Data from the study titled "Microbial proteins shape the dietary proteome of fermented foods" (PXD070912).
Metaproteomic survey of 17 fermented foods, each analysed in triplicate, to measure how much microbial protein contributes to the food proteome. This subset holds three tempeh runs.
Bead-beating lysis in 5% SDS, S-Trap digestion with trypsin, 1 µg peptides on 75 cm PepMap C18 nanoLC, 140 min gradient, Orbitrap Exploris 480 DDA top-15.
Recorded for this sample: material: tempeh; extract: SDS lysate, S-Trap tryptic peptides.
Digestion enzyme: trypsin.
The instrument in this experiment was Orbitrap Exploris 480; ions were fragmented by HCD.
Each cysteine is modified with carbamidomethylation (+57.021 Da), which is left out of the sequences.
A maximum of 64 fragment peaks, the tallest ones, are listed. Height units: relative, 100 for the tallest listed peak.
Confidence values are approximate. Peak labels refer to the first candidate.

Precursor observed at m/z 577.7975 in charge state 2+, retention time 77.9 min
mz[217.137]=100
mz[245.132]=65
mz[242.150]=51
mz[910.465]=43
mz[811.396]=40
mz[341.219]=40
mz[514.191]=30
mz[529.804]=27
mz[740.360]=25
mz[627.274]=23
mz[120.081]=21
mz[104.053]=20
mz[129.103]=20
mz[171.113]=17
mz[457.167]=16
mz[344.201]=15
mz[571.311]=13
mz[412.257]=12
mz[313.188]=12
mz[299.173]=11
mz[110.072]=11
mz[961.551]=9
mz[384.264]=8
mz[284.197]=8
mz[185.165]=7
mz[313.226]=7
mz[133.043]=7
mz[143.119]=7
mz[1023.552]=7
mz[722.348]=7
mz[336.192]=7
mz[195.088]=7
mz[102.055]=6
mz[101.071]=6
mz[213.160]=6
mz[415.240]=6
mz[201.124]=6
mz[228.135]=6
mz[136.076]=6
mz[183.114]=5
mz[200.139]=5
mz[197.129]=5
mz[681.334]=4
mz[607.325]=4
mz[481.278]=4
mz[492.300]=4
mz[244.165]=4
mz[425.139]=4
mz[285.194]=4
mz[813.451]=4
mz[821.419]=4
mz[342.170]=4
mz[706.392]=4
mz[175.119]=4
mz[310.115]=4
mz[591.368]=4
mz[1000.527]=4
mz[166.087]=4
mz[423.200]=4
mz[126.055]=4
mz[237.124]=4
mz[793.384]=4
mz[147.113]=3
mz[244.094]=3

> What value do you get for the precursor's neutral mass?
In daltons, 1153.580, from (m/z − 1.00728) × 2.

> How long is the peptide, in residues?
Number of residues: 11.

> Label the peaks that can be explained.
457.167 (y4) | 514.191 (y5 +G) | 627.274 (y6 +L) | 740.360 (y7 +L) | 811.396 (y8 +A) | 910.465 (y9 +V) | 1023.552 (y10 +L) | 245.132 (b2 +ML) | 344.201 (b3 +V) | 415.240 (b4 +A) | 722.348 (y7-H2O) | 793.384 (y8-H2O) | 217.137 (a2) | 143.119 (int(VA-CO)) | 171.113 (int(VA)) | 185.165 (int(LV-CO)) | 195.088 (int(GH)) | 213.160 (int(LV)) | 284.197 (int(LVA)) | 310.115 (int(GHD)) | 423.200 (int(LGHD)) | 425.139 (int(GHDD)) | 104.053 (M immonium) | 110.072 (H immonium)

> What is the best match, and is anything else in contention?
MLVALLGHDDA
Estimated confidence: near certain, 99%

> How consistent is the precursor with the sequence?
The error is +0.3 ppm, given a calculated m/z of 577.7973.

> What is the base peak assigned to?
Ion a2 is the peak at m/z 217.137: the first 2 residues (ML), charge 1+, minus CO.

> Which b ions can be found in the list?
b2, b3 and b4.